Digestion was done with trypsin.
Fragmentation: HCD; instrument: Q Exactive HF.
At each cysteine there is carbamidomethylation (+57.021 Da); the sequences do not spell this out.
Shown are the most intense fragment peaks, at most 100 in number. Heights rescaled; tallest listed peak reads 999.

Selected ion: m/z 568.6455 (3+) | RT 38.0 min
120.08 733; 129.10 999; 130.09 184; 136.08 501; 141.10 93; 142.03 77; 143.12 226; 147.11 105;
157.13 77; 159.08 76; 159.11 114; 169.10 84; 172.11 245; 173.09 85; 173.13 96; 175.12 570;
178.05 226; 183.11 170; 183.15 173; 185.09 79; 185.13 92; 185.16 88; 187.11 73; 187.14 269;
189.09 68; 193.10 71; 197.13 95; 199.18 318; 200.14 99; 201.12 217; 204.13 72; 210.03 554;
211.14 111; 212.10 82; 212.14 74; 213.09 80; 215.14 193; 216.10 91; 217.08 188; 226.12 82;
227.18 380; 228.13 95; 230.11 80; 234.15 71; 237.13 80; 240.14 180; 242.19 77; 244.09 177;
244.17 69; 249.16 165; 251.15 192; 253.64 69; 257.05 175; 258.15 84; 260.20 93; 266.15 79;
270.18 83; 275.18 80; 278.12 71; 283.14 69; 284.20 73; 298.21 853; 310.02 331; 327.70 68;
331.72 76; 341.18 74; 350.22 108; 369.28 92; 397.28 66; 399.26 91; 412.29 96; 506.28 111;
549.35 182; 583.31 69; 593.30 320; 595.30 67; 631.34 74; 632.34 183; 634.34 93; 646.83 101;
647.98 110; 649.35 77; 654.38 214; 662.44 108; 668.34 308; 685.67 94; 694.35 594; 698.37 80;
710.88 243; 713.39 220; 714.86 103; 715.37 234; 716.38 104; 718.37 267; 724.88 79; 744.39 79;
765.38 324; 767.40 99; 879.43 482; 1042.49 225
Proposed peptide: KAIVHLYNATSPSFR, probability 99%
Formula: C78H122N22O21
Share of listed intensity explained: 29%
Bonds covered: 10 of 14
Order not fixed by the main ion series: K1-A2, I3-V4, P12-F14
Peak identities: {"imm(F)": 120.08, "imm(Y)": 136.08, "y1": 175.12, "b2-NH3": 183.11, "b2": 200.14, "y4 2+": 253.64, "b5 2+": 275.18, "internal AIV": 284.20, "b6 2+": 331.72, "internal IVH": 350.22, "b4": 412.29, "y4": 506.28, "b5": 549.35, "y5": 593.30, "y11 2+": 646.83, "b6": 662.44, "y6": 694.35, "y13-NH3 2+": 744.39, "y7": 765.38, "y8": 879.43, "y9": 1042.49}